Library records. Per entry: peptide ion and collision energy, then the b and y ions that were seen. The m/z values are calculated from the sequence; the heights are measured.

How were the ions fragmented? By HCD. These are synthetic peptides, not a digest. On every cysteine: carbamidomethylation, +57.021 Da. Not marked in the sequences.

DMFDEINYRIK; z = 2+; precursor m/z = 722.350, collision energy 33
[
> 147.113; 11 <y1>
> 247.075; 90 <b2>
> 260.197; 8 <y2>
> 394.143; 18 <b3>
> 403.748; 2 <y6²⁺>
> 416.298; 21 <y3>
> 468.269; 15 <y7²⁺>
> 509.170; 18 <b4>
> 525.783; 18 <y8²⁺>
> 579.361; 29 <y4>
> 599.317; 64 <y9²⁺>
> 638.213; 18 <b5>
> 664.837; 22 <y10²⁺>
> 693.404; 94 <y5>
> 751.297; 2 <b6>
> 806.488; 68 <y6>
> 935.531; 61 <y7>
> 1050.558; 100 <y8>
> 1184.504; 9 <b9>
> 1197.626; 62 <y9>
> 1297.588; 4 <b10>
]

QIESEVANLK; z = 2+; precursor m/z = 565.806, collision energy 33
[
> 147.113; 33 <y1>
> 242.150; 16 <b2>
> 260.197; 32 <y2>
> 371.193; 5 <b3>
> 374.240; 43 <y3>
> 445.277; 79 <y4>
> 544.345; 64 <y5>
> 673.388; 34 <y6>
> 760.420; 88 <y7>
> 889.463; 100 <y8>
> 1002.547; 12 <y9>
]

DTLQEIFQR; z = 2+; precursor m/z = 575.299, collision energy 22
[
> 175.119; 24 <y1>
> 217.082; 37 <b2>
> 303.178; 23 <y2>
> 330.166; 21 <b3>
> 410.719; 23 <y6²⁺>
> 450.246; 83 <y3>
> 458.225; 23 <b4>
> 467.261; 81 <y7²⁺>
> 517.785; 5 <y8²⁺>
> 563.330; 55 <y4>
> 587.267; 34 <b5>
> 692.373; 100 <y5>
> 700.351; 21 <b6>
> 820.431; 94 <y6>
> 847.420; 9 <b7>
> 933.515; 23 <y7>
> 975.478; 4 <b8>
]

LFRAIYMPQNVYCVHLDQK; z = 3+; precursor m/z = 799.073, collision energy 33
[
> 147.113; 10 <y1>
> 275.171; 11 <y2>
> 390.198; 6 <y3>
> 417.261; 4 <b3>
> 450.224; 2 <y7²⁺>
> 496.773; 2 <b8²⁺>
> 503.282; 8 <y4>
> 531.755; 2 <y8²⁺>
> 560.802; 1 <b9²⁺>
> 601.382; 11 <b5>
> 617.824; 6 <b10²⁺>
> 640.341; 17 <y5>
> 667.358; 10 <b11²⁺>
> 739.410; 8 <y6>
> 750.867; 2 <y12²⁺>
> 764.445; 33 <b6>
> 895.486; 100 <b7>
> 899.440; 16 <y7>
> 946.969; 2 <b15²⁺>
> 1061.024; 4 <b17²⁺>
> 1062.504; 35 <y8>
> 1120.597; 9 <b9>
> 1161.572; 6 <y9>
> 1234.640; 9 <b10>
> 1275.615; 10 <y10>
> 1333.708; 2 <b11>
> 1500.726; 2 <y12>
]

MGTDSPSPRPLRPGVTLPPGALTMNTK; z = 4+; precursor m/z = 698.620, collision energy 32
[
> 147.113; 11 <y1>
> 189.069; 18 <b2>
> 248.160; 17 <y2>
> 290.117; 4 <b3>
> 354.191; 2 <y6²⁺>
> 362.203; 13 <y3>
> 405.144; 3 <b4>
> 466.747; 10 <y9²⁺>
> 493.244; 12 <y4>
> 515.273; 42 <y10²⁺>
> 588.314; 2 <b17³⁺>
> 594.292; 21 <y5>
> 695.702; 2 <b21³⁺>
> 706.073; 2 <y20³⁺>
> 707.376; 8 <y6>
> 767.435; 14 <y22³⁺>
> 778.413; 4 <y7>
> 796.446; 39 <y23³⁺>
> 825.425; 15 <b16²⁺>
> 834.788; 13 <y24³⁺>
> 835.434; 30 <y8>
> 868.471; 64 <y25³⁺>
> 881.967; 41 <b17²⁺>
> 882.456; 74 <b26³⁺>
> 887.478; 100 <y26³⁺>
> 932.487; 31 <y9>
> 1007.531; 6 <b20²⁺>
> 1029.540; 15 <y10>
> 1043.049; 7 <b21²⁺>
> 1142.624; 3 <y11>
> 1150.115; 4 <b23²⁺>
]

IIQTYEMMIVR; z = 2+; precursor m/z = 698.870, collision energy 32
[
> 175.119; 22 <y1>
> 227.175; 27 <b2>
> 274.187; 14 <y2>
> 355.234; 15 <b3>
> 387.271; 15 <y3>
> 456.282; 5 <b4>
> 518.312; 23 <y4>
> 585.786; 2 <y9²⁺>
> 649.352; 48 <y5>
> 778.395; 52 <y6>
> 941.458; 68 <y7>
> 1042.506; 100 <y8>
> 1170.565; 88 <y9>
> 1283.649; 5 <y10>
]

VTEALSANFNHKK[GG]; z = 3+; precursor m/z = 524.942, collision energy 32
[
> 201.123; 55 <b2>
> 261.156; 26 <y1>
> 389.251; 28 <y2>
> 394.214; 6 <y5²⁺>
> 401.203; 13 <b4>
> 451.236; 11 <y6²⁺>
> 486.754; 21 <y7²⁺>
> 526.310; 24 <y3>
> 530.270; 92 <y8²⁺>
> 586.812; 74 <y9²⁺>
> 622.331; 100 <y10²⁺>
> 640.353; 21 <y4>
> 686.852; 90 <y11²⁺>
> 737.376; 80 <y12²⁺>
> 901.464; 44 <y6>
> 972.501; 35 <y7>
> 1059.533; 66 <y8>
> 1243.654; 6 <y10>
]

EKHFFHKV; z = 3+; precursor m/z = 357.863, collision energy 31
[
> 118.086; 51 <y1>
> 192.124; 11 <y3²⁺>
> 246.181; 100 <y2>
> 258.145; 25 <b2>
> 265.658; 10 <y4²⁺>
> 271.640; 8 <b4²⁺>
> 339.192; 8 <y5²⁺>
> 383.240; 88 <y3>
> 395.204; 18 <b3>
> 407.722; 21 <y6²⁺>
> 413.703; 23 <b6²⁺>
> 477.751; 36 <b7²⁺>
> 530.309; 29 <y4>
> 542.272; 18 <b4>
> 677.377; 15 <y5>
> 689.341; 5 <b5>
> 814.436; 4 <y6>
> 826.399; 12 <b6>
]

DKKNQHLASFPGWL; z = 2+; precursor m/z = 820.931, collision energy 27
[
> 132.102; 3 <y1>
> 318.181; 19 <y2>
> 375.203; 3 <y3>
> 468.257; 3 <b8²⁺>
> 472.255; 100 <y4>
> 486.267; 3 <b4>
> 585.307; 6 <b10²⁺>
> 614.326; 6 <b5>
> 619.324; 16 <y5>
> 633.833; 11 <b11²⁺>
> 662.344; 19 <b12²⁺>
> 706.356; 3 <y6>
> 751.385; 10 <b6>
> 755.383; 61 <b13²⁺>
> 763.417; 13 <y13²⁺>
> 864.469; 18 <b7>
> 935.506; 18 <b8>
> 1022.538; 11 <b9>
> 1027.536; 5 <y9>
> 1169.606; 66 <b10>
> 1269.637; 3 <y11>
> 1323.680; 11 <b12>
]

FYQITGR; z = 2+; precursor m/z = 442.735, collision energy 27
[
> 175.119; 2 <y1>
> 232.140; 6 <y2>
> 287.669; 3 <y5²⁺>
> 311.139; 14 <b2>
> 333.188; 21 <y3>
> 369.201; 6 <y6²⁺>
> 439.198; 8 <b3>
> 446.272; 48 <y4>
> 574.331; 100 <y5>
> 737.394; 21 <y6>
]

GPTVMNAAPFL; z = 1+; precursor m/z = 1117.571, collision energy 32
[
> 155.081; 13 <b2>
> 256.129; 50 <b3>
> 279.170; 26 <y2>
> 355.198; 23 <b4>
> 376.223; 100 <y3>
> 447.260; 27 <y4>
> 486.238; 13 <b5>
> 671.318; 36 <b7>
> 742.355; 37 <b8>
]

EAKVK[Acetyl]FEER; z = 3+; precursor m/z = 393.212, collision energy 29
[
> 175.119; 44 <y1>
> 290.640; 4 <y4²⁺>
> 304.162; 74 <y2>
> 329.182; 7 <b3>
> 375.693; 2 <y5²⁺>
> 433.204; 100 <y3>
> 489.274; 10 <y7²⁺>
> 524.793; 7 <y8²⁺>
> 580.273; 88 <y4>
> 750.378; 11 <y5>
> 849.446; 10 <y6>
]

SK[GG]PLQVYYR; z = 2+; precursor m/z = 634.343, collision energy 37
[
> 175.119; 16 <y1>
> 330.177; 6 <b2>
> 338.182; 2 <y2>
> 469.758; 2 <y7²⁺>
> 501.246; 4 <y3>
> 600.314; 6 <y4>
> 728.373; 11 <y5>
> 841.457; 8 <y6>
> 938.509; 100 <y7>
]